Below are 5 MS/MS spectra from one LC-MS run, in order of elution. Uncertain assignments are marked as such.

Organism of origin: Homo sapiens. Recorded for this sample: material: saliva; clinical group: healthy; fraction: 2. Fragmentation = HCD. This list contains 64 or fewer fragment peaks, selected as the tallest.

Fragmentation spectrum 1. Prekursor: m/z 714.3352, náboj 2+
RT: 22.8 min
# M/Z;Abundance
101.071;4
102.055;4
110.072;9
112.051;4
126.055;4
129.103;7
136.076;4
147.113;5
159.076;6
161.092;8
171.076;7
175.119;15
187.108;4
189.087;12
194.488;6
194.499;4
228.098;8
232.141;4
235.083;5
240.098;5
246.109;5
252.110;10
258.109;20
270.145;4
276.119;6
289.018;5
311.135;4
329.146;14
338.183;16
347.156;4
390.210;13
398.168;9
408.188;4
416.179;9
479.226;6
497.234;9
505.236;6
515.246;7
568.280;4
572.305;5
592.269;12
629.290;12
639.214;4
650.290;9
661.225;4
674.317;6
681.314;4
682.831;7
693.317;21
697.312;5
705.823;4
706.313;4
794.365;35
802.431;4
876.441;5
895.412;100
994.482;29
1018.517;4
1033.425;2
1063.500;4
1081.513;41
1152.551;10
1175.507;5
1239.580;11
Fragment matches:
159.076,int(SA)
161.092,a2
171.076,b2-18
175.119,y1
187.108,int(SV)
189.087,b2
228.098,int(SSA-18)
232.141,y2
246.109,int(SSA)
258.109,b3-18
276.119,b3
329.146,b4-18
347.156,b4
390.210,y4
416.179,b5-18
505.236,y5
515.246,b6-18
592.269,y6
693.317,y7
705.823,precursor-17^2
794.365,y8
895.412,y9
994.482,y10
1063.500,y11-18
1081.513,y11
1152.551,y12
1239.580,y13
ID: TSSASVTTTSN[+0.9840]ASGR
Posterior probability: 99%
Competing matches: none close
PTMs: deamidation on N11 | Share of listed intensity explained: 66% | Protein: Keratin, type I cytoskeletal 13 (KRT13, P13646) | Location: 436-450 | Organism: Homo sapiens | Precursor neutral mass: 1426.656 Da | Order not fixed by the main ion series: T1-S2, A12-S13

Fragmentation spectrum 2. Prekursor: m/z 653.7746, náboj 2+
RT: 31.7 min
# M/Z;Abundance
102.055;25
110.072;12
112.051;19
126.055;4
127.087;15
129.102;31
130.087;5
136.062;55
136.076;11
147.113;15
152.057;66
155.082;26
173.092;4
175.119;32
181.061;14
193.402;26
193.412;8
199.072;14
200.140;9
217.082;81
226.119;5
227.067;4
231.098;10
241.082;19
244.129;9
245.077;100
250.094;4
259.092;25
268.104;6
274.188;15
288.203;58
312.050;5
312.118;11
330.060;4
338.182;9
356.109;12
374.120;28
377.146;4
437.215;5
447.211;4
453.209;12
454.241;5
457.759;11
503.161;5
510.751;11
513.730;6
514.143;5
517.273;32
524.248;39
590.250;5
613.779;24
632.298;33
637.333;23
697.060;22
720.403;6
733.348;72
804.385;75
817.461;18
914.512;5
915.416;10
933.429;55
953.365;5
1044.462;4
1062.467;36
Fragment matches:
102.055,imm. E
155.082,int(AT-18)
173.092,int(AT)
175.119,y1
217.082,a2
227.067,b2-18
231.098,int(EE-28)
241.082,int(EE-18)
245.077,b2
259.092,int(EE)
288.203,y2
356.109,b3-18
374.120,b3
503.161,b4
517.273,y4
632.298,y5
733.348,y6
804.385,y7
915.416,y8-18
933.429,y8
1044.462,y9-18
1062.467,y9
ID: DEEEATDNDLR
Posterior probability: 99%
Competing matches: none close
PTMs: none | Share of listed intensity explained: 56% | Protein: Programmed cell death 6-interacting protein (PDCD6IP, Q8WUM4) | Location: 459-469 | Organism: Homo sapiens | Precursor neutral mass: 1305.535 Da | Order not fixed by the main ion series: D1-E2, N8-D9

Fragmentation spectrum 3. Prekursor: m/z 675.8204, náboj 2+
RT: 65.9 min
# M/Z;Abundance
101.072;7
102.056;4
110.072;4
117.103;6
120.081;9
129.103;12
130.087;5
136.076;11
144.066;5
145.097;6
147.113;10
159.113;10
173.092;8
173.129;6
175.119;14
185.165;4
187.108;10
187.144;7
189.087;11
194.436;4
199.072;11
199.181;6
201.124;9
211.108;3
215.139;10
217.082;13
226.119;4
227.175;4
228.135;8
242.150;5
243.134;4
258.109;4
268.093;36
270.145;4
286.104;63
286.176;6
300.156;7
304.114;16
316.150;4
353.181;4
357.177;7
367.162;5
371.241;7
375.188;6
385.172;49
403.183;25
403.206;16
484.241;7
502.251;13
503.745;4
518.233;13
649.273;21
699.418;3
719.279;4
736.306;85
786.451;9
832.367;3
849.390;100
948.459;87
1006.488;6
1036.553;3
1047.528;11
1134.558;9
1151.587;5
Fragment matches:
159.113,int(SV-28)
173.129,int(LS-28)
175.119,y1
187.108,int(SV)
189.087,a2
199.072,b2-18
201.124,int(LS)
217.082,b2
286.104,b3-18
286.176,int(SVV)
304.114,b3
375.188,a4
385.172,b4-18
403.183,b4
403.206,y3
484.241,b5-18
502.251,b5
518.233,y4
649.273,y5
719.279,y6-17
736.306,y6
832.367,y7-17
849.390,y7
948.459,y8
1047.528,y9
1134.558,y10
ID: DTSVVLSMDNNR
Posterior probability: 99%
Competing matches: none close
PTMs: none | Share of listed intensity explained: 71% | Precursor neutral mass: 1349.626 Da | Order not fixed by the main ion series: D1-T2

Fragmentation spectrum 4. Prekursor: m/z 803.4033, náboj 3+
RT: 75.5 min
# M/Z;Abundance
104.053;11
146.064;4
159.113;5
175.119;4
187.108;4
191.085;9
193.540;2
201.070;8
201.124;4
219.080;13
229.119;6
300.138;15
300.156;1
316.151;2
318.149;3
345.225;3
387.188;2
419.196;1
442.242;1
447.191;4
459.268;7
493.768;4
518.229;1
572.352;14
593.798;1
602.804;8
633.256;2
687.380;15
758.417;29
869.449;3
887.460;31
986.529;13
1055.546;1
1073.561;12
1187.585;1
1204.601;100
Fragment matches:
159.113,int(SV-28)
175.119,y1
187.108,int(SV)
201.124,int(VE-28)
229.119,int(VE)
300.156,int(VEA)
316.151,int(Q[+0.9840]SV)
345.225,y3
387.188,int(SVEA)
442.242,y4-17
459.268,y4
493.768,y9^2
518.229,b4-17
572.352,y5
687.380,y6
758.417,y7
869.449,y8-18
887.460,y8
986.529,y9
1055.546,y10-18
1073.561,y10
1204.601,precursor^2
ID: KYENELC[+57.0215]LRQ[+0.9840]SVEADINGLR
Posterior probability: 35%
Competing matches: KYEN[+0.9840]ELC[+57.0215]LRQSVEADINGLR (35%); KYENELC[+57.0215]LRQSVEADINGLR via the M+1 peak (15%)
Protein: Keratin, type I cytoskeletal 24 (KRT24, Q2M2I5) | Location: 233-252 | Organism: Homo sapiens | Precursor neutral mass: 2407.188 Da

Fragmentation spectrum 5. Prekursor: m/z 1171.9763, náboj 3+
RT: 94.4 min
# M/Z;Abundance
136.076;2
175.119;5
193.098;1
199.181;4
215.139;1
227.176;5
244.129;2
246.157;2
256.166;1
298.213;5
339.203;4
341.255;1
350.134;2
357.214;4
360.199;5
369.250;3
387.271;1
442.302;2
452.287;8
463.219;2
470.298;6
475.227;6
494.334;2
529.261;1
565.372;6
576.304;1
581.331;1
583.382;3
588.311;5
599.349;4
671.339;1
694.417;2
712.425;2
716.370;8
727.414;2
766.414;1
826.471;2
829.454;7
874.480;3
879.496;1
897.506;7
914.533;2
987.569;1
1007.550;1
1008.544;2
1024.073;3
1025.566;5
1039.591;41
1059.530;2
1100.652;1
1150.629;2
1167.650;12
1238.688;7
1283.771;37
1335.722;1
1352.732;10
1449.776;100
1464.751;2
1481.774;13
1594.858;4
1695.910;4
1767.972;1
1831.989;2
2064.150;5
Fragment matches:
136.076,imm. Y
175.119,y1
244.129,int(AAT)
246.157,y2
256.166,int(IAA)
298.213,int(IIA)
339.203,int(QPI)
357.214,int(IAAT)
360.199,y3
369.250,int(IIAA)
452.287,int(QPIL)
475.227,y4
565.372,int(PILQI)
588.311,y5
716.370,y6
829.454,y7
1024.073,y19-17^2
1039.591,y9
1150.629,y10-17
1167.650,y10
1238.688,y11
1352.732,y12
1464.751,y13-17
1481.774,y13
1594.858,y14
1695.910,y15
2064.150,y19
ID: [+42.0106]-YFKTIEDLRNKIIAATIENAQPILQIDNAR
Posterior probability: 99%
Competing matches: none close
PTMs: acetylation on the N-terminus | Share of listed intensity explained: 44% | Protein: Keratin, type I cytoskeletal 16 (KRT16, P08779) | Location: 167-196 | Organism: Homo sapiens | Precursor neutral mass: 3512.907 Da | Order not fixed by the main ion series: Y1-K11, I12-A15, P22-I23